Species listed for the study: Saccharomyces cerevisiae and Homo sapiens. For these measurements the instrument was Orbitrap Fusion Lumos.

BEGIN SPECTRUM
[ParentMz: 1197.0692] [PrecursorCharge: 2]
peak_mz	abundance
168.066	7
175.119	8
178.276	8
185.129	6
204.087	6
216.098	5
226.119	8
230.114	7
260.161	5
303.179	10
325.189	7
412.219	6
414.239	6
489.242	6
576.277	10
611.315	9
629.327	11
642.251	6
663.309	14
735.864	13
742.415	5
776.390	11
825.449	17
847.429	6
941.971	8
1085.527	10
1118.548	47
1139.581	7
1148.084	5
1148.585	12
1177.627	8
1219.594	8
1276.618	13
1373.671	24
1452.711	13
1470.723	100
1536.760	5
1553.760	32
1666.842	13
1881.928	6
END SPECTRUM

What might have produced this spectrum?
IATQSQIT(ph)PPGTPSSALSSGEQR (confident)

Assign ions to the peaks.
1470.72 = y_15, 1118.55 = y_11, 1553.76 = y_16-H3PO4, 1373.67 = y_14, 825.45 = b_8-H3PO4, 663.31 = y_6, 1452.71 = y_15-H2O, 1666.84 = y_17-H3PO4, 735.86 = y_15^2, 1276.62 = y_13, 1148.59 = precursor-H3PO4^2+i, 629.33 = b_6, 776.39 = y_7, 576.28 = y_5, 303.18 = y_2, 611.32 = b_6-H2O, 1219.59 = y_12, 1177.63 = b_12-H3PO4, 175.12 = y_1, 230.11 = internal TQ, 489.24 = y_4, 185.13 = b_2, 847.43 = y_8, 414.24 = b_4, 1881.93 = y_19-H3PO4, 742.42 = b_7, 216.10 = internal QS, 1148.08 = precursor-H3PO4^2